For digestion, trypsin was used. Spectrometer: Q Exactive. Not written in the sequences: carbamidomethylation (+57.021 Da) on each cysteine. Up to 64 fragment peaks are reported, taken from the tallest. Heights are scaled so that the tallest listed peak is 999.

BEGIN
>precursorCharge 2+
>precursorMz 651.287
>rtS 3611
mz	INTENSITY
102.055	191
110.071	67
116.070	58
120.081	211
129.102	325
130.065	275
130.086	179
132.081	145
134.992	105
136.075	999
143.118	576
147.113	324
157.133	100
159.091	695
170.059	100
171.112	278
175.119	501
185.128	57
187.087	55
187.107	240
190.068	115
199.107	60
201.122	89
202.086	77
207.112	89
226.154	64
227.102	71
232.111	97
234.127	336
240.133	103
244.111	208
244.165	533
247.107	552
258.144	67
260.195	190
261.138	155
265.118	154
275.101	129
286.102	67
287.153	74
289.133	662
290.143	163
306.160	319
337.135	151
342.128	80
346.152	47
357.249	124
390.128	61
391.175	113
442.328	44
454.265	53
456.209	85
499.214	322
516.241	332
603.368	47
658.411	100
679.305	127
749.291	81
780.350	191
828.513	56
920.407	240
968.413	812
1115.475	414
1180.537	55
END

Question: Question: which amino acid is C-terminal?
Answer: Residue: arginine (R).

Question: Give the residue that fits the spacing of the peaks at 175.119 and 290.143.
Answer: The gap is 115.024, which matches aspartate (D), residue mass 115.027.

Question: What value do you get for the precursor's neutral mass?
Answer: Evaluating 2 × (m/z − 1.00728) gives 1300.559 Da.

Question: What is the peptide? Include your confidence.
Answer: WFGMTYPEDR (firm)

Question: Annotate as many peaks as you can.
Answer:
102.06 → imm(E)
120.08 → imm(F)
136.08 → imm(Y)
159.09 → imm(W)
175.12 → y1
290.14 → y2
306.16 → a2
342.13 → PED internal
391.18 → b3
499.21 → y4-NH3
516.24 → y4
679.31 → y5
780.35 → y6
968.41 → y8
1115.48 → y9